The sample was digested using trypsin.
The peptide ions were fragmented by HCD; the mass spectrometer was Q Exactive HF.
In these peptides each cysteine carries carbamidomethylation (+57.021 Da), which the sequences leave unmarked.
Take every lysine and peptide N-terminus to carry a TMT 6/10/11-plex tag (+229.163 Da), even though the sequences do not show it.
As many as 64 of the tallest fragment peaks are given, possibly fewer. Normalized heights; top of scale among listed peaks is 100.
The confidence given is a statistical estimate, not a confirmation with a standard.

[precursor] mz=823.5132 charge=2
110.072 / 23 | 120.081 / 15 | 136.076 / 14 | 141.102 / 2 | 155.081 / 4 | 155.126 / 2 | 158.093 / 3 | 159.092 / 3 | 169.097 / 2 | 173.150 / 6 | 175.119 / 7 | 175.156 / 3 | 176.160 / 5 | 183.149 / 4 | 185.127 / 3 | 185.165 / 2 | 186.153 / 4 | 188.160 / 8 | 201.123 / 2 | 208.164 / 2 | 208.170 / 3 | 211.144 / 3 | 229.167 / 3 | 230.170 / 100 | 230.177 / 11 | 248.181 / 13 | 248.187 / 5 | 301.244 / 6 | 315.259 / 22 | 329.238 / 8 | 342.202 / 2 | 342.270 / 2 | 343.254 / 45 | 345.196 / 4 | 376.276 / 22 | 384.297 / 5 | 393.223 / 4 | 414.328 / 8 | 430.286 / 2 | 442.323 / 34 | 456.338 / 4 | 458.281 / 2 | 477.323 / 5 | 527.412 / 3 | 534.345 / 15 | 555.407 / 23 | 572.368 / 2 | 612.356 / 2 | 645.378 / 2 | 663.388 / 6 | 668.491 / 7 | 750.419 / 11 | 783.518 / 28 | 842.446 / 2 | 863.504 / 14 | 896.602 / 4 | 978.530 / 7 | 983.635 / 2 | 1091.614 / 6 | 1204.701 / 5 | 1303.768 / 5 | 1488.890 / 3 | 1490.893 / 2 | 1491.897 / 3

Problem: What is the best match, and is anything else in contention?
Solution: LVLLDLSEGTK
Estimated probability: 0.99

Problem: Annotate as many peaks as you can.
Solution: y1 376.276, y2 477.323, y3 534.345, y4 663.388, y5 750.419, y6 863.504, y7 978.530, y8 1091.614, y9 1204.701, y10 1303.768, b1 343.254, b2 442.323, b3 555.407, b4 668.491, b5 783.518, b6 896.602, b7 983.635, y4-H2O 645.378, a1 315.259, a2 414.328, a3 527.412, internal-LS 201.123, internal-LLD 342.202, cleaved tag 230.170

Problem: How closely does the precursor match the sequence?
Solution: The error is +3.1 ppm, given a calculated m/z of 823.5107.

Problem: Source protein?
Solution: Ubiquitin-conjugating enzyme E2 variant 3 (UEVLD, Q8IX04), residues 210 to 220.